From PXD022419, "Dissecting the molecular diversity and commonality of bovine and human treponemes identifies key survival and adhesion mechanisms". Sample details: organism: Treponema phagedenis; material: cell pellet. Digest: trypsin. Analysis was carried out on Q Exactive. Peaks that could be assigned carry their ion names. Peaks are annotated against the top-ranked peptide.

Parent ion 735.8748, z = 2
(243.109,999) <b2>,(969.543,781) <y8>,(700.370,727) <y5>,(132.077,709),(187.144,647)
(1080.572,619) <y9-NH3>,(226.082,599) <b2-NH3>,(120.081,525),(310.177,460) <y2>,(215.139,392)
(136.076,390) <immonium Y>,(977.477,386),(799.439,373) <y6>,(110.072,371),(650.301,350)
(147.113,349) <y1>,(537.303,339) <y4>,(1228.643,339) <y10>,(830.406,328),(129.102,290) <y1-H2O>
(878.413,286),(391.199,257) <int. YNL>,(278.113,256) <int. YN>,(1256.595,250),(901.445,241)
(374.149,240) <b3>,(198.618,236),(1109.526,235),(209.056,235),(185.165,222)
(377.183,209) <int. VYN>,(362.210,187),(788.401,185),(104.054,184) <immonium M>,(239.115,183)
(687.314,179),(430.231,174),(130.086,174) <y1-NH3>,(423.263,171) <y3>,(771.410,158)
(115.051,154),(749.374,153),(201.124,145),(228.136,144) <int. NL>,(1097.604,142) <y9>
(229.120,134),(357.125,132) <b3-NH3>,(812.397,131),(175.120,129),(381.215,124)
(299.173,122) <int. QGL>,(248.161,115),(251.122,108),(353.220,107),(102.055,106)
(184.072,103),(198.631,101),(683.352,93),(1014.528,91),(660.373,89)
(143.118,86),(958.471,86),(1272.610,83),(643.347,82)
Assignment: NQMQGLVYNLYK
ID confidence: confident
Elemental formula: C66H103N17O19S; Theoretical neutral mass: 1469.7337 Da; Mass error: +0.9 ppm; Matched intensity: 49%; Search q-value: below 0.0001; Order not shown by the fragments: N1-Q2, G5-L6